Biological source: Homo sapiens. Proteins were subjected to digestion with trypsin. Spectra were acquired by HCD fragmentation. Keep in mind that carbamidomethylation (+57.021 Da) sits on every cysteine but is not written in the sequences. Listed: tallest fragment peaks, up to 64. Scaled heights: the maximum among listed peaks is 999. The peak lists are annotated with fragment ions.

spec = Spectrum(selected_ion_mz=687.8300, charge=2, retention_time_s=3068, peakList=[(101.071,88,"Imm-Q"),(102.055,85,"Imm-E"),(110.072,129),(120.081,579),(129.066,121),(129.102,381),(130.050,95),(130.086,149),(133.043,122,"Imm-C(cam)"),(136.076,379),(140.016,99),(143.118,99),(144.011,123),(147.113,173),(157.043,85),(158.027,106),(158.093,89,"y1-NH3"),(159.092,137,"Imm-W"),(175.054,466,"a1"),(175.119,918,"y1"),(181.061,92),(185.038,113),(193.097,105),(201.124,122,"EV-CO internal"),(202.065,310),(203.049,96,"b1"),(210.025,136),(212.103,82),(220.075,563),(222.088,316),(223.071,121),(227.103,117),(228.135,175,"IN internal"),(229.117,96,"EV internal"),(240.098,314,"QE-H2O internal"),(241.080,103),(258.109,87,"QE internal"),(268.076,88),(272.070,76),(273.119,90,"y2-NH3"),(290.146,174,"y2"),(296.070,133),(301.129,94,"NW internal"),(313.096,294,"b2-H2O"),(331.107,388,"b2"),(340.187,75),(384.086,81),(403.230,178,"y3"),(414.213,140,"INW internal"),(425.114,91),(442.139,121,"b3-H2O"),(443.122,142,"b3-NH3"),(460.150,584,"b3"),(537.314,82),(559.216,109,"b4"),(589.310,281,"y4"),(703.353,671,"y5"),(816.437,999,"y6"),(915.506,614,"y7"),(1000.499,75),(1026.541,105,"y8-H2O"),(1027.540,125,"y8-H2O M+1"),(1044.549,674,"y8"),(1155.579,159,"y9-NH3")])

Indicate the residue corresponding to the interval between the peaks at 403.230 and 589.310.
Difference 186.080, in line with tryptophan (W) (residue mass 186.079).

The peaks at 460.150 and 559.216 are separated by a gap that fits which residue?
The distance between the peaks is 99.066, which fits the residue mass of valine (V), 99.068.

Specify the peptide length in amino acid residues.
10 amino acid residues.

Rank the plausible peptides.
- [+42.0106]-CQEVINWLDR - almost certain

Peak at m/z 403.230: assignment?
The identity of the m/z 403.230 peak is y3: the last 3 residues (LDR), charge 1+.

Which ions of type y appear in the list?
y1, y2, y3, y4, y5, y6, y7 and y8.

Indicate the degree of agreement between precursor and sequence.
The calculated m/z is 687.8272, so the error is +4.1 ppm.